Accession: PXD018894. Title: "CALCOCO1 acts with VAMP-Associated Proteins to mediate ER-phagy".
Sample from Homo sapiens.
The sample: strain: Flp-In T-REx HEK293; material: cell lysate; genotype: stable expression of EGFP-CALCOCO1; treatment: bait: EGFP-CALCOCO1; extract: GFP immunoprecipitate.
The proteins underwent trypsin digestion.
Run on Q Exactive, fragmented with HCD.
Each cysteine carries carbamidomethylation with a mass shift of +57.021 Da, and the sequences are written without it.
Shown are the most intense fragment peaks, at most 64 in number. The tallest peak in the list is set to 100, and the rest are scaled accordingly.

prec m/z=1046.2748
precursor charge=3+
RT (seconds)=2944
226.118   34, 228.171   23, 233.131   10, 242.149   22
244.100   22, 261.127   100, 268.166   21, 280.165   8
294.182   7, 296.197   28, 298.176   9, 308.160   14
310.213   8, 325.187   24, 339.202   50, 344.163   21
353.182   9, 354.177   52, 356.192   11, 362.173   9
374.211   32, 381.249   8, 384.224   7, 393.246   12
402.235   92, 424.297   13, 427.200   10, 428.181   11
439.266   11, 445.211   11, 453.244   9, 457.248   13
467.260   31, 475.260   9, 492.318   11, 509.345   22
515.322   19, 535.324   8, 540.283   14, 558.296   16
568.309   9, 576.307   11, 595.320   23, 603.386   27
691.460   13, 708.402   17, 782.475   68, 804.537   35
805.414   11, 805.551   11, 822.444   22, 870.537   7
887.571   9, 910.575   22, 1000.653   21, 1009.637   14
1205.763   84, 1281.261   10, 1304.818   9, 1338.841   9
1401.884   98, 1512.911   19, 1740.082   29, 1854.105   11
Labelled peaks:
mz,ion
402.24,y4+
515.32,y5+ +L
782.48,y8+ +PAV
910.58,y9+ +K
1009.64,y10+ +V
1205.76,y12+ +PV
603.39,y12++
1304.82,y13+ +V
1401.88,y14+ +P
1740.08,y17+ +PLQ
870.54,y17++
1854.11,y18+ +N
1281.26,y24++
261.13,b2+ +IM(+15.99)
374.21,b3+ +L
475.26,b4+ +T
576.31,b5+ +T
384.22,y4-H2O+
1512.91,y15-NH3+
310.21,b3-CH4SO+
457.25,b4-H2O+
558.30,b5-H2O+
233.13,a2+
226.12,internal-PQ
228.17,internal-VK
242.15,internal-QI
268.17,internal-PAV
294.18,internal-PVP
296.20,internal-VPV
325.19,internal-LNP
339.20,internal-PLQ
344.16,internal-M(+15.99)LT-H2O
354.18,internal-PQQ
356.19,internal-QLN
362.17,internal-M(+15.99)LT
381.25,internal-PAVL
393.25,internal-PVPV
453.24,internal-QLNP
467.26,internal-PQQI
492.32,internal-PVPVV
535.32,internal-PLQPV
595.32,internal-PQQIQ
708.40,internal-PQQIQL
Peptide candidates:
* IM(+15.99)LTTPQQIQLNPLQPVPVVKPAVLPGTK: 0.99
Modified residues: oxidation on M2
Formula: C144H246N36O39S
Calculated monoisotopic mass: 3135.8094 Da
Precursor mass error: -2.2 ppm
Intensity explained: 80%
Backbone bonds with an ion: 14 of 28
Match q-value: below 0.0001
Source protein: Transcription initiation factor TFIID subunit 4 (TAF4, O00268)
Species: Homo sapiens
Neutral mass: 3135.803 Da
Residues the ladder does not order: I1-M2, P6-L11, P13-Q15, P18-V19, P22-V24, P26-K29